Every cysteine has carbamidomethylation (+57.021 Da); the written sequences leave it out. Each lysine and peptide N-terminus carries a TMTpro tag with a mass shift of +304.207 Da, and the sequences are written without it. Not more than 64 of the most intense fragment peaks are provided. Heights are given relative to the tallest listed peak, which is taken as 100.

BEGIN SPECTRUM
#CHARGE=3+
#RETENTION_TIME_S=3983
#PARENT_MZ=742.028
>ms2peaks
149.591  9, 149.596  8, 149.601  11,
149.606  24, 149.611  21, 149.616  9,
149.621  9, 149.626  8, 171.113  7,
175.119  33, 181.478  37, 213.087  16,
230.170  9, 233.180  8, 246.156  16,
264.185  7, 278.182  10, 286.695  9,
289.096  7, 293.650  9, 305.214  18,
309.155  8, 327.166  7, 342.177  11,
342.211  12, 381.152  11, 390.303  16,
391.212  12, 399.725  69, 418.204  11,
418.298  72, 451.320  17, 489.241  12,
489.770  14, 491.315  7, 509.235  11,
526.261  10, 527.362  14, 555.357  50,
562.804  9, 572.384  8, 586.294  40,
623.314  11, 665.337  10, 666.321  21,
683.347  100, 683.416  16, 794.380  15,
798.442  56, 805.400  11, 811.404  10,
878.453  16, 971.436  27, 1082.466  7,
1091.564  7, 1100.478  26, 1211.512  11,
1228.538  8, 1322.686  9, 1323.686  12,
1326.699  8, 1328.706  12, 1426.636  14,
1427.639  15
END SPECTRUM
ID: LHQDPTQECQPPAAGDR
Confidence in the match: 99%
Close rivals: none in contention
Chemical formula: C86[13C]7H147N27[15N]2O32S; Bonds covered: 13 of 16; Species: Mus musculus; Precursor neutral mass: 2223.062 Da
Identified fragments: 175.119 [y1+], 213.087 [internal DP], 278.182 [b2++], 289.096 [internal CQ], 293.650 [y6++], 305.214 [tag ion], 309.155 [internal PTQ-H2O], 327.166 [internal PTQ], 342.177 [y7++], 342.211 [b3++], 381.152 [internal HQD], 390.303 [a1+], 391.212 [b4-NH3++], 399.725 [b4++], 418.204 [y4+], 418.298 [b1+], 489.241 [y5+], 489.770 [b6-H2O++], 509.235 [internal PPAAGD], 527.362 [a2+], 555.357 [b2+], 562.804 [b7++], 586.294 [y6+], 665.337 [y7-H2O+], 666.321 [y7-NH3+], 683.347 [y7+], 683.416 [b3+], 794.380 [y8-NH3+], 798.442 [b4+], 811.404 [y8+], 971.436 [y9+], 1082.466 [y10-H2O+], 1100.478 [y10+], 1211.512 [y11-NH3+], 1228.538 [y11+], 1426.636 [y13+], 1427.639 [y13+ M+1]

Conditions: The study covers Homo sapiens and Mus musculus. The sample: run type: fraction series; material: hippocampus; tmt channels: wild type and Crbn knockout mice (4 each); fraction: 10. Enzymatic digestion was performed using trypsin. Run on Orbitrap Eclipse, fragmented with HCD.